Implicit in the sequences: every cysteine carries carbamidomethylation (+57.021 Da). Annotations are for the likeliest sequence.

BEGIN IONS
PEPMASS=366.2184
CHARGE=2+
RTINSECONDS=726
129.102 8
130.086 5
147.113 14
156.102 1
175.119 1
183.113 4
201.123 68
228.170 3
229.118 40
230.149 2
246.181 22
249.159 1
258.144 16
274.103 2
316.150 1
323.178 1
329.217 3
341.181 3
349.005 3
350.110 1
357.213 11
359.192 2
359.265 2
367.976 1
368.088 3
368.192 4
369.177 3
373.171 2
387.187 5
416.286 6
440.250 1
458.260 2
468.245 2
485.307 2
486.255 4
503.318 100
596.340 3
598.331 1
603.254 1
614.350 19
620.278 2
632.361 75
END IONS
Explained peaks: [(147.113, "y1"), (246.181, "y2"), (416.286, "y4"), (503.318, "y5"), (632.361, "y6"), (229.118, "b2"), (316.150, "b3"), (486.255, "b5"), (129.102, "y1-H2O"), (130.086, "y1-NH3"), (228.170, "y2-H2O"), (485.307, "y5-H2O"), (614.350, "y6-H2O"), (468.245, "b5-H2O"), (201.123, "a2"), (458.260, "a5"), (357.213, "precursor-H2O²⁺"), (258.144, "SVA internal"), (387.187, "Q[Deamidated]SVA internal")]
Possible peptides: {"VQ[Deamidated]SVAVK": "highly likely"}
Modified residues: deamidation on Q2 | Molecular formula: C32H58N8O11 | Monoisotopic mass: 730.4225 Da | Mass error: -0.4 ppm | Cleavages seen: 5 of 6 | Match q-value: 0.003 | Observed mass: 730.422 Da | Order taken from the database: V4-A5

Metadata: Recorded for this sample: material: biological traces on historical clothing; extract: SDS-PAGE single band, trypsin digest. Enzyme used for proteolysis: trypsin. Tandem mass spectra were obtained on Orbitrap Astral.